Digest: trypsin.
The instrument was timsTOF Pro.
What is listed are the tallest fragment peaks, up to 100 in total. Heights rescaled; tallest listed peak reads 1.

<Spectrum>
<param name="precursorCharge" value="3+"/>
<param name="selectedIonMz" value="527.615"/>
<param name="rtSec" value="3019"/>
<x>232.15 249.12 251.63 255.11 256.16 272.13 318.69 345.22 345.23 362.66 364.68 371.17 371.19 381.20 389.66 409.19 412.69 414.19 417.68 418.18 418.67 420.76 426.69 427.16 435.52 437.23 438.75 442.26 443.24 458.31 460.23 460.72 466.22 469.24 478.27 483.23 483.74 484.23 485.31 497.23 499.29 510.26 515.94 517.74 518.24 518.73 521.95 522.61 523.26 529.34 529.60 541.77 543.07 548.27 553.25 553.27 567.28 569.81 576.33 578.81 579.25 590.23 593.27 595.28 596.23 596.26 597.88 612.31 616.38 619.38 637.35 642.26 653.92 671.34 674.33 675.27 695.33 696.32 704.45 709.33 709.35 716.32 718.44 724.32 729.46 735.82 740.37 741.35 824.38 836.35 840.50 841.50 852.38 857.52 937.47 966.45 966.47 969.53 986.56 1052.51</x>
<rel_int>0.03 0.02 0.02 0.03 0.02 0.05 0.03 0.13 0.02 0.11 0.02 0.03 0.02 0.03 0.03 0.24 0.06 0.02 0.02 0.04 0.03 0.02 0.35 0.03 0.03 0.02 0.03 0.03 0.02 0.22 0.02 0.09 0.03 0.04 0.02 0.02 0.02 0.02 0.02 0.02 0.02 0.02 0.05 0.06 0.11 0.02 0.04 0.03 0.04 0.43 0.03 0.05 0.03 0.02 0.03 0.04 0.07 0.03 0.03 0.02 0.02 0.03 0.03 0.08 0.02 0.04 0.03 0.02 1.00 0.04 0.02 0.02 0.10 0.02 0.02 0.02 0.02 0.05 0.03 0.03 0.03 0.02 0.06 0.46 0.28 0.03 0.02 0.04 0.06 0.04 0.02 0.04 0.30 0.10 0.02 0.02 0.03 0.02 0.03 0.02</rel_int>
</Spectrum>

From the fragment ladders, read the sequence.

The precursor m/z of 527.615 at charge 3+ translates to a neutral mass of 1579.823 Da.

The y series goes from the C-terminus, and its starting value is water plus a proton (19.018):
y(n) 345.22: +326.20 = a gap, not read here
y(n) 458.31: +113.09 = L/I
y(n) 529.34: +71.03 = A
y(n) 616.38: +87.04 = S
y(n) 729.46: +113.08 = L/I
y(n) 857.52: +128.06 = Q
y(n) 986.56: +129.04 = E
Difference between MH+ and the last y ion: 594.27 = a gap, not read here

The b-ion series, read from the N-terminus, with a start of 1.007 (one proton):
b2 272.13: +271.12 = a gap, perhaps D + R
b3 409.19: +137.06 = H
b4 595.28: +186.09 = W
b5 724.32: +129.04 = E
b6 852.38: +128.06 = Q

Putting the steps together: {271.12}HWEQLSAL{326.20}. This is not a full sequence. Leu and Ile weigh the same, so both are written L.

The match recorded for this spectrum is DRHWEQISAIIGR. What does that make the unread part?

DR weighs 271.128, for the gap of 271.12.
IGR weighs 326.207, for the gap of 326.20.
Its calculated mass is 1579.822 Da, and the precursor gives 1579.823.

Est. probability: 0.99
Peaks accounted for:
- b2-NH3, 255.11
- b2, 272.13
- y3, 345.22
- b5++, 362.66
- a3, 381.20
- b3, 409.19
- b6-H2O++, 417.68
- b6-NH3++, 418.18
- b6++, 426.69
- y4, 458.31
- b7++, 483.23
- b8-H2O++, 517.74
- y5, 529.34
- a4, 567.28
- b4, 595.28
- y6, 616.38
- b5, 724.32
- y7, 729.46
- a6, 824.38
- y8-NH3, 840.50
- b6, 852.38
- y8, 857.52
- y9-NH3, 969.53
- y9, 986.56